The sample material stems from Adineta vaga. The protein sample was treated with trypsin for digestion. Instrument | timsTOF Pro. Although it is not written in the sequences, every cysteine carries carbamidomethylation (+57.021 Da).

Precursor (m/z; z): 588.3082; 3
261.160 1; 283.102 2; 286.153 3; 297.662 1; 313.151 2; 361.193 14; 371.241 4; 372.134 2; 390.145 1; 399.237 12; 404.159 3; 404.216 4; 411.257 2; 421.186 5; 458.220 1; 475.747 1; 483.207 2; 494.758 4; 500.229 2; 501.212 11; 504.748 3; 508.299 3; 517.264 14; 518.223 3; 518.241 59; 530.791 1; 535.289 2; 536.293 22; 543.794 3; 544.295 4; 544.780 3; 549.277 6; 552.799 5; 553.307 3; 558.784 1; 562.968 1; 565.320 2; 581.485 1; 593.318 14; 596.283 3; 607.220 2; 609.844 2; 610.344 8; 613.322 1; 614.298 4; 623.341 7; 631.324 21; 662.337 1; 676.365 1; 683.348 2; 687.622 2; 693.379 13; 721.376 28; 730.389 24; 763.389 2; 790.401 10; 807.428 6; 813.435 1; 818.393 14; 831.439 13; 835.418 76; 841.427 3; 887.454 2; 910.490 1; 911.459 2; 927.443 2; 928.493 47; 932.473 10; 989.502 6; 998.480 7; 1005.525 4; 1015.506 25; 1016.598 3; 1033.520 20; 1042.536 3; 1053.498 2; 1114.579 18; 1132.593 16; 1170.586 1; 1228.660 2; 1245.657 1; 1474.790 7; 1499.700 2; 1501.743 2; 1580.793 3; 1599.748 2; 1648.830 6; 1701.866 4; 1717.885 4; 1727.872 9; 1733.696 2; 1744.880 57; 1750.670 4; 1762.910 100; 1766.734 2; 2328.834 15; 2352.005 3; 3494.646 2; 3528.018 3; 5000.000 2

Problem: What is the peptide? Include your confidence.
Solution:
  REIHGQNPTVLPCNK | 99%

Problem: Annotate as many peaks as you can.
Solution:
mz,ion
261.160,y2+ +NK
421.186,y3+ +C
518.241,y4+ +P
631.324,y5+ +L
730.389,y6+ +V
831.439,y7+ +T
928.493,y8+ +P
1042.536,y9+ +N
1170.586,y10+ +Q
286.153,b2+ +RE
399.237,b3+ +I
536.293,b4+ +H
593.318,b5+ +G
721.376,b6+ +Q
361.193,b6++
835.418,b7+ +N
932.473,b8+ +P
1033.520,b9+ +T
517.264,b9++
1132.593,b10+ +V
1245.657,b11+ +L
623.341,b11++
404.159,y3-NH3+
500.229,y4-H2O+
501.212,y4-NH3+
614.298,y5-NH3+
813.435,y7-H2O+
910.490,y8-H2O+
911.459,y8-NH3+
818.393,b7-NH3+
458.220,b8-NH3++
1015.506,b9-H2O+
1114.579,b10-H2O+
1228.660,b11-NH3+
371.241,a3+
508.299,a4+
565.320,a5+
693.379,a6+
807.428,a7+
1005.525,a9+
1762.910,prec+
313.151,internal NPT
372.134,internal PCN

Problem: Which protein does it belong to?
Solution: Cleavage and polyadenylation specificity factor subunit 6 (EDS130_LOCUS13060, A0A814EAC5, Adineta ricciae), residues 167 to 181 (other genes whose proteins hold it: 6).

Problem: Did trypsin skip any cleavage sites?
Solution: 1 missed, following R1.

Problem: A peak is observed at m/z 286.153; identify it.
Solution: Ion: b2+. m/z: 286.153. Corresponds to the first 2 residues (RE), charge 1+.